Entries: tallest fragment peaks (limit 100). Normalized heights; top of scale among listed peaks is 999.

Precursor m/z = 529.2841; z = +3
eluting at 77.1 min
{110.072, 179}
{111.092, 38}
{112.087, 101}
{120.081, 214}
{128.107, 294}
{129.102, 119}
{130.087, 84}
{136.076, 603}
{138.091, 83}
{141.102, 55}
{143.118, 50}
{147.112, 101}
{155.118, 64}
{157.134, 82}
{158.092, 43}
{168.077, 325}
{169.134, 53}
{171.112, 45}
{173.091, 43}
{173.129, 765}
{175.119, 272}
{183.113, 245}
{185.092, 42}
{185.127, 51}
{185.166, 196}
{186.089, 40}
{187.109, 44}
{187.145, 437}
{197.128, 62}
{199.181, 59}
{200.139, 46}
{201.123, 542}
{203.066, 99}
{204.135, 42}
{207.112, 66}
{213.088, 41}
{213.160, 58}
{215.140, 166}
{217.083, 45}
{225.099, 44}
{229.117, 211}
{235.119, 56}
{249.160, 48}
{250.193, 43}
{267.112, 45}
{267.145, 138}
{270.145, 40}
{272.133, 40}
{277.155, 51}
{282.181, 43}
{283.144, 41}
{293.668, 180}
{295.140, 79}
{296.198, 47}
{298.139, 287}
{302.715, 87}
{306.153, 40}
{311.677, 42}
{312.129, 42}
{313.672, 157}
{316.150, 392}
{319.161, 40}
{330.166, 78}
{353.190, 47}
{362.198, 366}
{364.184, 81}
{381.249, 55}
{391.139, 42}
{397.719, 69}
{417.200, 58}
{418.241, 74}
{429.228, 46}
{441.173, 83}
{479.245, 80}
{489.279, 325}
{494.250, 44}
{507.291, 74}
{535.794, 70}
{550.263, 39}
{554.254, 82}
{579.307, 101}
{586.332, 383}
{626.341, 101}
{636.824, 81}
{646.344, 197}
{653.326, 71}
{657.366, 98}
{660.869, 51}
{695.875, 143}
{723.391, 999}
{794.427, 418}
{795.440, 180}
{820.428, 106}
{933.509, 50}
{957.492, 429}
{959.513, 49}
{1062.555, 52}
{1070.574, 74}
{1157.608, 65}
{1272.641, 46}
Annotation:
  175.119 y1
  489.279 y4
  586.332 y5
  293.668 y5++
  657.366 y6
  820.428 y7
  933.509 y8
  1062.555 y9
  213.160 b2
  653.326 b6
  158.092 y1-NH3
  272.133 y2-NH3
  282.181 b3-H2O
  185.166 a2
  312.129 int. SSH
  441.173 int. SSHE
  110.072 imm H
  112.087 imm R-NH3
  136.076 imm Y
Peptide call: VLSSHELYAPSINR - almost certain
Theoretical neutral mass: 1584.8260 Da; Error: +2.8 ppm; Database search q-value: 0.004; Protein: Probable 3',5'-cyclic phosphodiesterase pde-6 (pde-6, Q9N2V9); Residues: 371-384; Species: Caenorhabditis elegans; Order not shown by the fragments: V1-L2, S3-H5, S11-N13

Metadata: The study covers Caenorhabditis elegans and Homo sapiens. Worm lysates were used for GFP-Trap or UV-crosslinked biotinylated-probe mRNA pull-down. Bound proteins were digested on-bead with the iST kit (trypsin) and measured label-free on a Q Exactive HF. The protease here was trypsin. The peptide ions were fragmented by HCD; the mass spectrometer was Q Exactive HF.